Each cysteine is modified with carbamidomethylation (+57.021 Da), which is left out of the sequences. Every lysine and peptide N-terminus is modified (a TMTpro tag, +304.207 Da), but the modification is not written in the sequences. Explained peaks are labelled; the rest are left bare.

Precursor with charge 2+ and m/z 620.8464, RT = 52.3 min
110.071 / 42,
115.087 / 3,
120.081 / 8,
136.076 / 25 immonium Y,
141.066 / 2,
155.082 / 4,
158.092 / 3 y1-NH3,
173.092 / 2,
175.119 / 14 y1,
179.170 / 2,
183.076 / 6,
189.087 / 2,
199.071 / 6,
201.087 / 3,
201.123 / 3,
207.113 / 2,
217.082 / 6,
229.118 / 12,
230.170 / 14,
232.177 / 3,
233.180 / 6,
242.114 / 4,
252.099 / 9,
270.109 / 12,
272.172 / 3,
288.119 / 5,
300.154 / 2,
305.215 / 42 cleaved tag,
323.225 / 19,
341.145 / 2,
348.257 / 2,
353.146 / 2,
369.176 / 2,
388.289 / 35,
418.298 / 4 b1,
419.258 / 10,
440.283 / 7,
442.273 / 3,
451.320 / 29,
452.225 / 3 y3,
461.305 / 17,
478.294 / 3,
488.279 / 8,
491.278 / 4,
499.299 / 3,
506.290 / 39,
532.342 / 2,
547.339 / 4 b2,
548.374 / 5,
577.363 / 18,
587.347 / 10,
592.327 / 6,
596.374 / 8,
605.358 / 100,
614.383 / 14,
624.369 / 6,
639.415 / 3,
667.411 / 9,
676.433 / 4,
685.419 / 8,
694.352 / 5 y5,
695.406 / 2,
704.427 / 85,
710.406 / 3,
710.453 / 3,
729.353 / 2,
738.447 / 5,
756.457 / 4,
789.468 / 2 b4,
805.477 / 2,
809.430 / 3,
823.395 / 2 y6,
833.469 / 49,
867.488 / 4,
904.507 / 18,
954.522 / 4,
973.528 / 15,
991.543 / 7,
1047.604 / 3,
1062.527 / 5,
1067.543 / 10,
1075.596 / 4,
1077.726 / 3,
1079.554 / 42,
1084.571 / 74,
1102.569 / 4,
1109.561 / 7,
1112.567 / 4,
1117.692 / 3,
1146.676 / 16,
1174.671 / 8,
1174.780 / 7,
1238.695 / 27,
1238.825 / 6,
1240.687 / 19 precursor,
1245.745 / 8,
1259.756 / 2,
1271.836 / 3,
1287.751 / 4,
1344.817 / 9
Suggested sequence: IELENYR - 85%
Theoretical neutral mass: 1239.6784 Da; Backbone bonds with an ion: 4 of 6; Precursor neutral mass: 1239.678 Da; Order not fixed by the main ion series: L3-E4, N5-Y6

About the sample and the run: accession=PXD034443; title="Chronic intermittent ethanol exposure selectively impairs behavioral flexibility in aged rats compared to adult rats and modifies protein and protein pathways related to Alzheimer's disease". The sample was prepared from Rattus norvegicus. Sample conditions: material: hippocampus; time: young adult (8 weeks old at start); tmt mix: ethanol gavage and water gavage rats; fraction: 20. Protease for the digest: trypsin. Acquisition was done on Q Exactive HF.